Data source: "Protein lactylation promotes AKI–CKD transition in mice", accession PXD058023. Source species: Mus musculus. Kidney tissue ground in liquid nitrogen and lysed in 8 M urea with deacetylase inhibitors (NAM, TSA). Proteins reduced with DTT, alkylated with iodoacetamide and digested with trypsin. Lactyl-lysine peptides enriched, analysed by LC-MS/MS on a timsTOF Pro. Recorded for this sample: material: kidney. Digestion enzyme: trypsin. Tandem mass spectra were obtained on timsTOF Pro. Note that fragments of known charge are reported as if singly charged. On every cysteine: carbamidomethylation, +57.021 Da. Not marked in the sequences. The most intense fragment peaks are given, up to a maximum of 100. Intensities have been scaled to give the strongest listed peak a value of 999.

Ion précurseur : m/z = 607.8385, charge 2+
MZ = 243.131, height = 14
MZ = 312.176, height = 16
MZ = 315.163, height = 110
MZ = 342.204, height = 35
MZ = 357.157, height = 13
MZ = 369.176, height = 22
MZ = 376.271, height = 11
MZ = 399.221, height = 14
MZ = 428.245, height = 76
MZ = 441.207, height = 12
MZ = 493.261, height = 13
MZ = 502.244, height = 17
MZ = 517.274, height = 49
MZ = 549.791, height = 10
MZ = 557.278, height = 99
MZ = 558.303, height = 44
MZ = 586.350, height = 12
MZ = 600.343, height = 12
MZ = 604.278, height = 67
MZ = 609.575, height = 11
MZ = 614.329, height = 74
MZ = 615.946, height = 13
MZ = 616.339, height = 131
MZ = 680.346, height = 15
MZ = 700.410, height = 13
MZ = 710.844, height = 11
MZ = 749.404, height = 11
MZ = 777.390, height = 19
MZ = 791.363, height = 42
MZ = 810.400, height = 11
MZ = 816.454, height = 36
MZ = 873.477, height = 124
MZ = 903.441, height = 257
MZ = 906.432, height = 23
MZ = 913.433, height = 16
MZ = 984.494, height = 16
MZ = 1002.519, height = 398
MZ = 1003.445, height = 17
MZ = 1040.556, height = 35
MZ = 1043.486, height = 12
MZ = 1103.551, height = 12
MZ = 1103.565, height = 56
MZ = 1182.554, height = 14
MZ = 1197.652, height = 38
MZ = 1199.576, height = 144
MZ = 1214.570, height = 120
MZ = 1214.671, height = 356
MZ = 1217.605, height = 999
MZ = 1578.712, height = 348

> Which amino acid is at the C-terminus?
Arginine [R].

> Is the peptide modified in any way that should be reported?
Yes. To report: lactylation on K5.

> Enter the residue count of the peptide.
10 residues.

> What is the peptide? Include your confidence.
  VIEGK[+72.0211]VDQVR (90%)

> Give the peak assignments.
[(342.204, "b3"), (399.221, "b4"), (428.245, "y7-H2O 2+"), (517.274, "y4"), (549.791, "y9-NH3 2+"), (558.303, "y9 2+"), (616.339, "y5"), (816.454, "y6"), (873.477, "y7"), (984.494, "y8-H2O"), (1002.519, "y8"), (1040.556, "b9"), (1214.671, "p")]

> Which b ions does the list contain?
b3, b4 and b9.

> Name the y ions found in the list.
y4, y5, y6, y7, y8 and y9.